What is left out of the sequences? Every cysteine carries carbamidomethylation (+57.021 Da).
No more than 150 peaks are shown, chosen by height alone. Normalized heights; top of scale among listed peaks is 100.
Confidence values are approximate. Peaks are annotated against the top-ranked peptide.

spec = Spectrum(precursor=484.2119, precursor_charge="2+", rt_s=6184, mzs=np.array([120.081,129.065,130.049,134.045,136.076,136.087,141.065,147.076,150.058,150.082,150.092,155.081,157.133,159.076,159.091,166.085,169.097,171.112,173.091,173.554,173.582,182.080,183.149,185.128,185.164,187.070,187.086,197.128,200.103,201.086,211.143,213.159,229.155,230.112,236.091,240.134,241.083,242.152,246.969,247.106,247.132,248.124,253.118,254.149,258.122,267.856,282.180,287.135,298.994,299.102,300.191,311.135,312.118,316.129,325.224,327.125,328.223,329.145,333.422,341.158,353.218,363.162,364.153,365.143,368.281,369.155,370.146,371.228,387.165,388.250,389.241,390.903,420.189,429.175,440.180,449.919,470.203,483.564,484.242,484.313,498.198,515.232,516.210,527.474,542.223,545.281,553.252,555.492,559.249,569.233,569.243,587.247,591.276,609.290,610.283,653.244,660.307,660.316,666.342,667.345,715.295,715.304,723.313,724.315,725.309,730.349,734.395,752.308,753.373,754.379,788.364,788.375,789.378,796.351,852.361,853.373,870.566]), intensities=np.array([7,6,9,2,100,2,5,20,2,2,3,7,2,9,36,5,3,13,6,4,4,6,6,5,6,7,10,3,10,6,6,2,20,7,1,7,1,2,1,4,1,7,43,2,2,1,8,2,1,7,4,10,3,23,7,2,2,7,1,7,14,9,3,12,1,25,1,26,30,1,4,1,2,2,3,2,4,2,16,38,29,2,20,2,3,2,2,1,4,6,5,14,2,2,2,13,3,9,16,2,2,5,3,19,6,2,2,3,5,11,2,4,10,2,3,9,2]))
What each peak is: 253.12: y2 +YA, 201.09: b2 +EA, 387.17: b3 +W, 516.21: b4 +E, 587.25: b5 +A, 715.30: b6 +Q, 364.15: y3-NH3, 369.16: b3-H2O, 498.20: b4-H2O, 569.23: b5-H2O, 173.09: a2, 559.25: a5, 311.14: EAQ-H2O internal, 329.15: EAQ internal, 136.08: Y immonium, 159.09: W immonium
Match: EAWEAQYA
Confidence: fairly confident, 95%
Chemical formula: C44H58N10O15; Calculated monoisotopic mass: 966.4083 Da; Precursor mass error: +1.0 ppm; Matched intensity: 37%; Bond coverage: 5 of 7; Measured neutral mass: 966.409 Da; Peptide ends: one end was not made by the enzyme

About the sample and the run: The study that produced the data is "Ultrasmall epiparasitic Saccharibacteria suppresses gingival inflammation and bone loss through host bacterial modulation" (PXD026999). In terms of species, the sample is from Schaalia odontolytica. Conditions of this sample: material: cell wall; medium: brain heart infusion (BHI) broth; time: 24 h growth; extract: mutanolysin-released cell wall proteins. Proteolytic enzyme: trypsin. Acquisition was done on Orbitrap Fusion.